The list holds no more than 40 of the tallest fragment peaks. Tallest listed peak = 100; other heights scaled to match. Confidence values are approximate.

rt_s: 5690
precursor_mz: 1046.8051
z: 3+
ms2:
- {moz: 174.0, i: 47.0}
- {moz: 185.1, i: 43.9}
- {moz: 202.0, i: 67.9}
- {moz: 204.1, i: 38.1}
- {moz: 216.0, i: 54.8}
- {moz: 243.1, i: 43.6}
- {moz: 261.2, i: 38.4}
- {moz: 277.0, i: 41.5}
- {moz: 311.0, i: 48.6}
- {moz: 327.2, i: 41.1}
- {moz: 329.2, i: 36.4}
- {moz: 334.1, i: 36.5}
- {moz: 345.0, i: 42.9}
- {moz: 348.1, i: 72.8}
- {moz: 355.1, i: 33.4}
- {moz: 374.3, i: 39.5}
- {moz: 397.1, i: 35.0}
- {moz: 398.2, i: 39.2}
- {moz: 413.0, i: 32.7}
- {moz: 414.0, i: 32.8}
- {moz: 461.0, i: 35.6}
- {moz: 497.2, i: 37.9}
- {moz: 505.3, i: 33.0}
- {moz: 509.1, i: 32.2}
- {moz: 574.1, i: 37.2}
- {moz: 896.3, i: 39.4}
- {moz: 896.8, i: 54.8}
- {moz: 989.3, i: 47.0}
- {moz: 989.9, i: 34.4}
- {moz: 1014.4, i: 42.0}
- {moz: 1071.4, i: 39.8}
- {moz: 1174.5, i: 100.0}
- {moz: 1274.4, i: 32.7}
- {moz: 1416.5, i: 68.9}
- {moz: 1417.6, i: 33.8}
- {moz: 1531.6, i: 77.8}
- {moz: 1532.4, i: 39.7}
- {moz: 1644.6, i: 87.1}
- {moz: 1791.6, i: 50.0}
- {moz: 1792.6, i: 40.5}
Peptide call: NSGDGC[Carbamidomethyl]LESQLSVFLDEIC[Carbamidomethyl]H[Carbamidomethyl]ETELSNK - possible, 40%; or NSGDGC[Carbamidomethyl]LESQLSVFLDEIC[Carbamidomethyl]HETE[Carbamidomethyl]LSNK - unlikely, 15%; or NSGDGC[Carbamidomethyl]LESQLSVFLDEIC[Carbamidomethyl]HE[Carbamidomethyl]TELSNK - unlikely, 15%
The peaks do not settle the modification site.
Neutral mass: 3137.393 Da
Peak labels (top candidate):
a_2	174.0
b_2	202.0
y_2-H2O	243.1
y_2	261.2
y_3	348.1
b_5-H2O	413.0
b_5-NH3	414.0
y_14²⁺	896.8
y_16²⁺	989.3
y_8	1014.4
y_9	1174.5
y_21²⁺	1274.4
y_11	1416.5
y_11 iso1	1417.6
y_12	1531.6
y_12 iso1	1532.4
y_13	1644.6
y_14	1791.6
y_14 iso1	1792.6

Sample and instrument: The protease used was trypsin. Dissociation method: HCD. Fragments were measured at unit resolution, so match them within 0.5 m/z.